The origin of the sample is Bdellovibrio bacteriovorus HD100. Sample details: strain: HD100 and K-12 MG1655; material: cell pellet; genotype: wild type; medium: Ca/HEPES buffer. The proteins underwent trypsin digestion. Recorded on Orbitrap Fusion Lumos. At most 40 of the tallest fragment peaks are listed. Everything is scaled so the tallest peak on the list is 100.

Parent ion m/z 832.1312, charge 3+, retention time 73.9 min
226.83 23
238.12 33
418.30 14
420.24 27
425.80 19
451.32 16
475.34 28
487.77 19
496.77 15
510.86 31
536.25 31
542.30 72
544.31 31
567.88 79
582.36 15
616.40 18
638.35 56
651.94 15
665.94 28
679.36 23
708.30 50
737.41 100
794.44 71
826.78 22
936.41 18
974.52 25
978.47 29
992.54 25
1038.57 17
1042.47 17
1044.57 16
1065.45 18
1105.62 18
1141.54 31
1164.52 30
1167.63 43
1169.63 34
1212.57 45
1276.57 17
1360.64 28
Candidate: (+304.21)-IK(+304.21)VANPVVELDGDEMTR, 99%
Mods: a TMTpro tag on the N-terminus and a TMTpro tag on K2 | Chemical formula: C96[13C]14H186N24[15N]4O34S | Precursor error: -1.6 ppm | Explained intensity: 31% | From protein: Isocitrate dehydrogenase [NADP] (icdA, Q6MH39) | Organism: Bdellovibrio bacteriovorus | Neutral mass: 2493.372 Da | Residues whose order the peaks leave open: L10-D11, G12-D13, E14-R17
Assigned peaks:
- b1, 418.30
- b2(2+), 425.80
- b3(2+), 475.34
- b4(2+), 510.86
- y4, 536.25
- b5(2+), 567.88
- b6(2+), 616.40
- b7(2+), 665.94
- y6, 708.30
- y8, 936.41
- y9, 1065.45
- y10, 1164.52
- y12, 1360.64
Another precursor seems to contribute: (+304.21)-DAFVGPTLIAYSM(+15.99)EHPGAAAR, charge 3, m/z 832.09; its peaks: y6 542.30, b3 638.35, y7 679.36, b4 737.41, b5 794.44, b7 992.54, y10 1042.47, b8 1105.62, y12 1276.57